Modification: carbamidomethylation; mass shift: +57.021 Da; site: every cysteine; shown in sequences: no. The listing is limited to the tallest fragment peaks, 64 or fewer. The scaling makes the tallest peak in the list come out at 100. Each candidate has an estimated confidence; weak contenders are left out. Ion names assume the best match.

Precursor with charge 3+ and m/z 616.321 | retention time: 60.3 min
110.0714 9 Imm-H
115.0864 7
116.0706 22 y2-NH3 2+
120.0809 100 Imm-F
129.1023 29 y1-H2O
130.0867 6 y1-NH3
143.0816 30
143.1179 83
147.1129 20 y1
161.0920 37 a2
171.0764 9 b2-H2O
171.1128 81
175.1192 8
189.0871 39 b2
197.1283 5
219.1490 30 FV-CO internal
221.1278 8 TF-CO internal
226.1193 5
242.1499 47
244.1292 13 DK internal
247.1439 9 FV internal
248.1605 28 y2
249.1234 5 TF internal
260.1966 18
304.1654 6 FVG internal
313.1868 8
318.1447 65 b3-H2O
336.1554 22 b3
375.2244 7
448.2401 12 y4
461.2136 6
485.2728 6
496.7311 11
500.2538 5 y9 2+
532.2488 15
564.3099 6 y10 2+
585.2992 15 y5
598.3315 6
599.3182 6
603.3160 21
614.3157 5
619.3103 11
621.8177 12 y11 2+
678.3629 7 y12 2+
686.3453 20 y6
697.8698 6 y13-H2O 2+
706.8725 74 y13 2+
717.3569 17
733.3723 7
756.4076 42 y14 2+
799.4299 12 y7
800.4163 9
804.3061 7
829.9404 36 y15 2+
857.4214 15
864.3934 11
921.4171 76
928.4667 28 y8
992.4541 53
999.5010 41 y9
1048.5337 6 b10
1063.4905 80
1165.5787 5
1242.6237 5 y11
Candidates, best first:
- STFVGIDKAEITHAETK 0.99
PTMs: none
Molecular formula: C81H131N21O28
Cleavages seen: 14 of 16
Likely also present: AVAAGMNPM(+15.99)DLK [z=2] - 171.1128 [b2]; 242.1499 [b3]; 260.1966 [y2]; 313.1868 [b4]; 375.2244 [y3]; 619.3103 [y5]; 864.3934 [y7]; 921.4171 [y8]; 992.4541 [y9]; 1063.4905 [y10]

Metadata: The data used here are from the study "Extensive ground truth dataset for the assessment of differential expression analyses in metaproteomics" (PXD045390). The enzyme used for digestion was trypsin. MS2 spectra: HCD, acquired on Orbitrap Exploris 480.